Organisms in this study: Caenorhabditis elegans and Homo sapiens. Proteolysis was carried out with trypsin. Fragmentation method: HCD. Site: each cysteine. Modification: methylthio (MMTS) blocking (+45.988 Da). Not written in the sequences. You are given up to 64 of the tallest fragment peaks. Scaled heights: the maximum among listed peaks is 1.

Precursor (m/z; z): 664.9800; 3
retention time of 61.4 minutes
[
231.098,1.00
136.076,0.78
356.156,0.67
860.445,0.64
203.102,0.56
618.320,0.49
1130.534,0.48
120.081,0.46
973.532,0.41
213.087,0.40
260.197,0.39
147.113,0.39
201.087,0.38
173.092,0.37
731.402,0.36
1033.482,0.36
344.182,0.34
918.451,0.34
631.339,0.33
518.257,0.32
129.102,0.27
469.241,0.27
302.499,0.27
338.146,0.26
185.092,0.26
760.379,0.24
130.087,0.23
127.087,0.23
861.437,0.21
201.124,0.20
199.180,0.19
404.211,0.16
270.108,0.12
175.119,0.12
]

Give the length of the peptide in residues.
19 amino acid residues.

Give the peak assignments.
147.11 → y1 +K
404.21 → y4 +AGE
518.26 → y5 +N
631.34 → y6 +I
760.38 → y7 +E
861.44 → y8 +T
918.45 → y9 +G
1033.48 → y10 +D
1130.53 → y11 +P
231.10 → b2 +TE
344.18 → b3 +I
129.10 → y1-H2O
130.09 → y1-NH3
213.09 → b2-H2O
203.10 → a2
201.12 → VT internal
270.11 → PDG internal

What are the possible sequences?
TEIIGCVTPDGTEINAGEK
Conf.: near certain, 99%

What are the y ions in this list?
y1, y4, y5, y6, y7, y8, y9, y10 and y11.